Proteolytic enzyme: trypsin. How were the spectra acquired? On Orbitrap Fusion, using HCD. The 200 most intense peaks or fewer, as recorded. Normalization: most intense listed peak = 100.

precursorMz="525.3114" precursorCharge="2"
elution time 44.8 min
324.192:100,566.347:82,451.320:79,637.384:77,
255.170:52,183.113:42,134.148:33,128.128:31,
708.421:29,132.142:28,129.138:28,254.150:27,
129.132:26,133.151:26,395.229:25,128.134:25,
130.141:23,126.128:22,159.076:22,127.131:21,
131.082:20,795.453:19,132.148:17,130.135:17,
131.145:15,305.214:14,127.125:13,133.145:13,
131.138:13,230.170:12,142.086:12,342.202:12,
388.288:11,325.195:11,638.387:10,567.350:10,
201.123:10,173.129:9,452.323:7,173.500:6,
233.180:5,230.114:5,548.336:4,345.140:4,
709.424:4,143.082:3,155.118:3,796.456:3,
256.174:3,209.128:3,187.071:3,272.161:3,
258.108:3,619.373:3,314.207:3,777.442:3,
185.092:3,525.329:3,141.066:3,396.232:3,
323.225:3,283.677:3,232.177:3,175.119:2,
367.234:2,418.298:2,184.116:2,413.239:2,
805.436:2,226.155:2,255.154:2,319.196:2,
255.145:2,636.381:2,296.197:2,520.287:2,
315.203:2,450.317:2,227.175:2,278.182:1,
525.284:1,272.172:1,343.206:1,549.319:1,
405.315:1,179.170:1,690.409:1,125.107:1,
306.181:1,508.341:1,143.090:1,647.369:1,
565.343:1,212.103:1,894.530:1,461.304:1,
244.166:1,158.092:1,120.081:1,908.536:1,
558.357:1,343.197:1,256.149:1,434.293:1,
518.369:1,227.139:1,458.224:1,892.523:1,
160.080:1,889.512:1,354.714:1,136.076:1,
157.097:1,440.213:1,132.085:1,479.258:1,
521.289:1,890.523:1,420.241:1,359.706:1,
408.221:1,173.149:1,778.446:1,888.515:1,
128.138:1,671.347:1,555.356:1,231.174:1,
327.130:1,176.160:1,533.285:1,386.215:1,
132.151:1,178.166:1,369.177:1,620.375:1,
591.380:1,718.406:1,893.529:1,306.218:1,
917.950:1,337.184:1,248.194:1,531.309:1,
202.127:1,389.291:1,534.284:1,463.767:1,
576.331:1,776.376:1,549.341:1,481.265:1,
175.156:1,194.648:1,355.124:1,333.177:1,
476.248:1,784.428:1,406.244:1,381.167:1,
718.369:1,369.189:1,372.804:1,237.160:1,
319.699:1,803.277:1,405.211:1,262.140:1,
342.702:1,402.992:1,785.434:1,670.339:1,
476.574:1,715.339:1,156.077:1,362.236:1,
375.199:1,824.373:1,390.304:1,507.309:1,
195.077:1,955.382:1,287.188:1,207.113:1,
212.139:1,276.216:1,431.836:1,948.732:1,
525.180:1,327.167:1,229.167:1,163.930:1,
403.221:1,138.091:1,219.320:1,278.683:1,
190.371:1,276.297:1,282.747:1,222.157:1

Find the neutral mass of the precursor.
Applying (m/z − 1.00728) × 2 yields 1048.608 Da.

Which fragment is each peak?
451.320 y1 +K[TMTpro], 566.347 y2 +D, 637.384 y3 +A, 708.421 y4 +A, 354.714 y4²⁺, 795.453 y5 +S, 908.536 y6 +L, 142.086 b1 +[Acetyl]-V, 255.170 b2 +L, 342.202 b3 +S, 413.239 b4 +A, 434.293 y1-NH3, 548.336 y2-H2O, 549.319 y2-NH3, 619.373 y3-H2O, 690.409 y4-H2O, 777.442 y5-H2O, 237.160 b2-H2O, 324.192 b3-H2O, 395.229 b4-H2O, 227.175 a2, 314.207 a3, 131.082 int SA-CO, 141.066 int SA-H2O, 143.082 int AA, 159.076 int SA, 173.129 int LS-CO, 183.113 int LS-H2O, 187.071 int AD, 201.123 int LS, 212.103 int SAA-H2O, 230.114 int SAA, 254.150 int LSA-H2O, 258.108 int AAD, 272.161 int LSA, 343.197 int LSAA, 345.140 int SAAD, 305.214 whole tag, 126.128 reporter, 127.125 reporter, 127.131 reporter, 128.128 reporter, 128.134 reporter, 128.138 reporter, 129.132 reporter, 129.138 reporter, 130.135 reporter, 130.141 reporter, 131.138 reporter, 131.145 reporter, 132.142 reporter, 132.148 reporter, 132.151 reporter, 133.145 reporter, 133.151 reporter, 134.148 reporter, 132.085 int SA-CO+i, 143.090 b1+i, 160.080 int SA+i, 184.116 int LS-H2O+i, 202.127 int LS+i, 255.154 int LSA-H2O+i, 256.174 b2+i, 306.218 whole tag+i, 325.195 b3-H2O+i, 343.206 b3+i, 396.232 b4-H2O+i, 452.323 y1+i, 549.341 y2-H2O+i, 567.350 y2+i, 620.375 y3-H2O+i, 638.387 y3+i, 709.424 y4+i, 778.446 y5-H2O+i, 796.456 y5+i

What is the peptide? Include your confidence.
{"[Acetyl]-VLSAADK[TMTpro]": 0.99}

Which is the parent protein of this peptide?
Hemoglobin subunit alpha (HBA, P01966, Bos taurus), residues 2 to 8; it is shared, with other genes numbering 3.